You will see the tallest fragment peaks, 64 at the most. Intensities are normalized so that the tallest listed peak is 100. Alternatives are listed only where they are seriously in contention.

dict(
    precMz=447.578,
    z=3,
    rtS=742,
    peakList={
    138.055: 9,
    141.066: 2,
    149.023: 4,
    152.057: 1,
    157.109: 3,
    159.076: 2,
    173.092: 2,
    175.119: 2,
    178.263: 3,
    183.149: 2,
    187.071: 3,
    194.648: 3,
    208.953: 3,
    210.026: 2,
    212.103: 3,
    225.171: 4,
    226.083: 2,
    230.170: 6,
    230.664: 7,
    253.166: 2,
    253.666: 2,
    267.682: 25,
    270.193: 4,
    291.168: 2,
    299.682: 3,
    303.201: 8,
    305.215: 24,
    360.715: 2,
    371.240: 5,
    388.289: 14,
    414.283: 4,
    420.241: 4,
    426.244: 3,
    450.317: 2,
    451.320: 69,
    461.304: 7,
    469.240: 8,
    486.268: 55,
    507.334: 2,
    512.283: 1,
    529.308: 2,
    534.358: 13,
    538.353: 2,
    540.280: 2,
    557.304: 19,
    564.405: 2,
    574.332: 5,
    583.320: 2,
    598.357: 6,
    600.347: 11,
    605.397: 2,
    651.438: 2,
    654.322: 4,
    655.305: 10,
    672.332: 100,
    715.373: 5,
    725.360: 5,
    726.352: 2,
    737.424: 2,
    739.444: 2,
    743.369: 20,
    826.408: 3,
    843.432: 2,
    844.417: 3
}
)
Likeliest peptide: RLTDADAM(ox)K(tmtpro)
Posterior probability: 99%
Chemical formula: C49[13C]7H98N14[15N]2O19S | Monoisotopic mass: 1339.7090 Da | Explained intensity: 74% | Cleavages seen: 7 of 8 | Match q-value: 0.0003 | Protein's organism: Mus musculus | Precursor neutral mass: 1339.712 Da | Order not shown by the fragments: R1-L2
Peak identities: [(159.076, "int. DA-CO"), (187.071, "int. DA"), (253.166, "b_2-NH3"), (267.682, "y_2-CH4SO++"), (270.193, "b_2"), (291.168, "y_2-NH3++"), (299.682, "y_2++"), (305.215, "cleaved tag"), (371.240, "b_3"), (426.244, "prec-CH4SO+++"), (451.320, "y_1"), (469.240, "b_4-NH3"), (486.268, "b_4"), (529.308, "a_5"), (534.358, "y_2-CH4SO"), (540.280, "b_5-NH3"), (557.304, "b_5"), (598.357, "y_2"), (605.397, "y_3-CH4SO"), (654.322, "b_6-H2O"), (655.305, "b_6-NH3"), (672.332, "b_6"), (715.373, "a_7"), (725.360, "b_7-H2O"), (743.369, "b_7"), (826.408, "b_8-CH4SO")]

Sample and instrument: Sample species: Mus musculus. Sample conditions: material: heart. The digestion used trypsin. The mass spectrometer used was Orbitrap Fusion Lumos, with HCD as the fragmentation method.